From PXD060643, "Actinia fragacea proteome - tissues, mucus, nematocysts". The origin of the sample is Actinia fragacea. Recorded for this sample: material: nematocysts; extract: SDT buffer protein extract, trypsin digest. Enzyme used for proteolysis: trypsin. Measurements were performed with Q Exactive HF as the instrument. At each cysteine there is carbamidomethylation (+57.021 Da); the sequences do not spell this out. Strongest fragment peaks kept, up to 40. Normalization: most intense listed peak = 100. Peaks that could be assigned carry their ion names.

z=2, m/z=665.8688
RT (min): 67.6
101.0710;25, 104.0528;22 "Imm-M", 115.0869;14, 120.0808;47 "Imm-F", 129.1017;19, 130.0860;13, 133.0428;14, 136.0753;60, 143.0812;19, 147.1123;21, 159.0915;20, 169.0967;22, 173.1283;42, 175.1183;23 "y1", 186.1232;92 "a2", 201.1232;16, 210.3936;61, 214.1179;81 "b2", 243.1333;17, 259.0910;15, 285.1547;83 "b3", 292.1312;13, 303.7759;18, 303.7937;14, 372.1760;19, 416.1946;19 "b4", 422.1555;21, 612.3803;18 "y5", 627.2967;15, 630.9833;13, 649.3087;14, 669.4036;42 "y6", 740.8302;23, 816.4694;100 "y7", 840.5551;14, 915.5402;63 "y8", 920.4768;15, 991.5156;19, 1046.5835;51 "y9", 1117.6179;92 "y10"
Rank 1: NVAMVFGPNILR
Confidence: 0.99
PTMs: none; Chemical formula: C60H99N17O15S; Theoretical neutral mass: 1329.7227 Da; Mass error: +0.2 ppm; Explained intensity: 56%; Bonds covered: 7 of 11; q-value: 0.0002; Protein match: Rho GTPase-activating protein 24-like isoform X1 (LOC116301229, A0A6P8IHG6); Location: 284-295; Residues whose order the peaks leave open: N1-V2, P8-L11